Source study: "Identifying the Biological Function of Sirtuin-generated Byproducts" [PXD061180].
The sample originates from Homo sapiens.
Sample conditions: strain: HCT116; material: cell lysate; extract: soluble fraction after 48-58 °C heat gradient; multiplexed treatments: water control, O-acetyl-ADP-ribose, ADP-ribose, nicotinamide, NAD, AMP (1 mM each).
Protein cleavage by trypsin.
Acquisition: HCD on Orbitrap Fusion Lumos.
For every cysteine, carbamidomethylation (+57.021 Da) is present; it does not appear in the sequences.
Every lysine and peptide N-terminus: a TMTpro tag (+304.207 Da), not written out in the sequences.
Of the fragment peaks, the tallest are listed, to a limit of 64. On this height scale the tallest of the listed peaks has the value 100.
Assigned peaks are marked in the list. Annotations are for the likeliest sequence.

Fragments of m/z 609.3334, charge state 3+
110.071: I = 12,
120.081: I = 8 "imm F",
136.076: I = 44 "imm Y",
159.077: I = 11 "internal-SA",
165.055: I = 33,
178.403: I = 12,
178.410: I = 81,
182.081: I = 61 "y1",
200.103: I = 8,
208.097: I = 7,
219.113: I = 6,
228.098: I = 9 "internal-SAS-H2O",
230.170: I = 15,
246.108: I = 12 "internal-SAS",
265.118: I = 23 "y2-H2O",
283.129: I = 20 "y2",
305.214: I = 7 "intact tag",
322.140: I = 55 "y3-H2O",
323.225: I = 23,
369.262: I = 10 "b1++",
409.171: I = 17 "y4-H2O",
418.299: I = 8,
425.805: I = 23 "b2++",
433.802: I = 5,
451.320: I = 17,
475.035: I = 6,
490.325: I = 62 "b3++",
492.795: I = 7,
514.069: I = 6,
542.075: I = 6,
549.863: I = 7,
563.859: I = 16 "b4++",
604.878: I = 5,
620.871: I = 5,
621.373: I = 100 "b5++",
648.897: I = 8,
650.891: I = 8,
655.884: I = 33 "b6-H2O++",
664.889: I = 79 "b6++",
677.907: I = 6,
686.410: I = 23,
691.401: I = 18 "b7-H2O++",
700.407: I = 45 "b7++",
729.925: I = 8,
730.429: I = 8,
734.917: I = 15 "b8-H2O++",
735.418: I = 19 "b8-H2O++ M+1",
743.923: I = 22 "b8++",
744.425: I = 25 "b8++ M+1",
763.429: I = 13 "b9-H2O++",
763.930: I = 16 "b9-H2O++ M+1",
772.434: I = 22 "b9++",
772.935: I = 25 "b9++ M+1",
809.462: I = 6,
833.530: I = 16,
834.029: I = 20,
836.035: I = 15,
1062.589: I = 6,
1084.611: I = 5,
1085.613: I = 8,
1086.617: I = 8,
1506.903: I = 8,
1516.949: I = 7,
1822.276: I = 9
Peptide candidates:
#1 KIEFDSASGTY - firm, 99%
Modified residues: only the fixed ones
Precursor error: +1.6 ppm
Bonds covered: 10 of 10
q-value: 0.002
Protein match: Dolichyl-diphosphooligosaccharide--protein glycosyltransferase subunit 2 (RPN2, P04844)
Protein's organism: Homo sapiens
Specificity: one end was not made by the enzyme
Stretches of unproven order: none